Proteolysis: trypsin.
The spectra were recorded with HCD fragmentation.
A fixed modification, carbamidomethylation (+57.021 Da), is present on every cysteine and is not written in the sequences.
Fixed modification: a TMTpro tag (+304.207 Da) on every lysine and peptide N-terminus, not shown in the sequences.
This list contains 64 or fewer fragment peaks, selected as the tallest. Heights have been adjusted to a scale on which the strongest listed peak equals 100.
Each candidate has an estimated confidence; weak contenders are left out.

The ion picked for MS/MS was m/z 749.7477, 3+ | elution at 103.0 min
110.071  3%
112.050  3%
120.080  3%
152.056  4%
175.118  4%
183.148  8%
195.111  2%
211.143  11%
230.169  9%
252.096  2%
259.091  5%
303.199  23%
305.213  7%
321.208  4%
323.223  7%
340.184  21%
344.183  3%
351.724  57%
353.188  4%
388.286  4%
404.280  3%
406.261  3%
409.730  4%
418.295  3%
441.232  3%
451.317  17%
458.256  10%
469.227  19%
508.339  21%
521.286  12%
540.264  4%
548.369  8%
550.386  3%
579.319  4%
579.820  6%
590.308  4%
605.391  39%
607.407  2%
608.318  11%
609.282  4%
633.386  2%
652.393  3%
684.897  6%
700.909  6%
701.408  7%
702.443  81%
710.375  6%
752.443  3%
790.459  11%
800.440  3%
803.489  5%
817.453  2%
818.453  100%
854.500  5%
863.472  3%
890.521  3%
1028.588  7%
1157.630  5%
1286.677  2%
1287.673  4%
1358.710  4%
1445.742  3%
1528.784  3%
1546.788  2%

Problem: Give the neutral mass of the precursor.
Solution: First m/z − 1.00728, then × 3: 2246.221 Da.

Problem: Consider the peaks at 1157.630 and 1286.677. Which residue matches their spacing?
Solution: Gap 129.047: glutamate (E), residue mass 129.043.

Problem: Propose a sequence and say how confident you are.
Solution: TDSPLPLEEASTPPGK
Confidence: 0.99
Alternative assignments: none in contention

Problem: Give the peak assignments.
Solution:
183.148  int. PL-CO
195.111  int. PP
211.143  int. PL
259.091  int. EE
303.199  y3 2+
305.213  tag ion
340.184  int. PLE
351.724  y4 2+
406.261  b1
451.317  y1
469.227  int. PLEE
508.339  y2
521.286  b2
540.264  int. PLEEA
590.308  b3-H2O
605.391  y3
608.318  b3
702.443  y4
790.459  a5
800.440  b5-H2O
803.489  y5
818.453  b5
890.521  y6
1028.588  b7
1157.630  b8
1286.677  b9
1287.673  b9 13C